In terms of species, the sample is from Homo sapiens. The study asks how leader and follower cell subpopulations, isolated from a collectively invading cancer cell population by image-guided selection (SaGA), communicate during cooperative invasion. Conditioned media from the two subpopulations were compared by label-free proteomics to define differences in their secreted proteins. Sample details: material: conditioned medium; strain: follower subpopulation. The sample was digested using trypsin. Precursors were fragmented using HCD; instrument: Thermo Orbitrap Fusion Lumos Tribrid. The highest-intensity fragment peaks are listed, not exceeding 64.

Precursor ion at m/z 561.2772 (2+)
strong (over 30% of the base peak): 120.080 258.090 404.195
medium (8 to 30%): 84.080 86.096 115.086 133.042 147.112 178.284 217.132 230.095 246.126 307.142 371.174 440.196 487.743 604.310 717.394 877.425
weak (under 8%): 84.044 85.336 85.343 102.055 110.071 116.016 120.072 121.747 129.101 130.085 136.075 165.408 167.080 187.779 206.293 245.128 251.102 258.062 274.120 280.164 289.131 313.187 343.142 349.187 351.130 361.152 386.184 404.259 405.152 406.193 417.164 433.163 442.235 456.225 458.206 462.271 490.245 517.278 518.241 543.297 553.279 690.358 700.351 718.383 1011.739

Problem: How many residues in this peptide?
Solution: 9 amino acid residues.

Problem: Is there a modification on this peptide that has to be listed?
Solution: Yes. Modification entry: carbamidomethylation on C3 and carbamidomethylation on C8.

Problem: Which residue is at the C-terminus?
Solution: Lysine (K)

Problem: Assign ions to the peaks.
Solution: 84.080 immonium K-NH3 | 86.096 immonium L/I | 120.080 immonium F | 129.101 y1-H2O | 130.085 y1-NH3 | 133.042 immonium C(cam) | 147.112 y1 | 217.132 a2 | 230.095 internal PC(cam)-CO | 245.128 b2 | 246.126 internal C(cam)L-CO | 258.090 internal PC(cam) | 274.120 internal C(cam)L | 289.131 y2-H2O | 307.142 y2 | 343.142 internal C(cam)LS-H2O | 361.152 internal C(cam)LS | 371.174 internal PC(cam)L | 386.184 y3-H2O | 404.195 y3 | 458.206 internal PC(cam)LS | 487.743 y8 2+ | 490.245 a4 | 517.278 y4 | 518.241 b4 | 604.310 y5 | 700.351 b6-H2O | 717.394 y6 | 877.425 y7

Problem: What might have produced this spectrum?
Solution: FPC(cam)LSIPC(cam)K, 0.99

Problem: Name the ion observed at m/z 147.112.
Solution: The signal at m/z 147.112 corresponds to y1, namely the last residue (K), charge 1+.

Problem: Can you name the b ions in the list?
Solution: b2 and b4.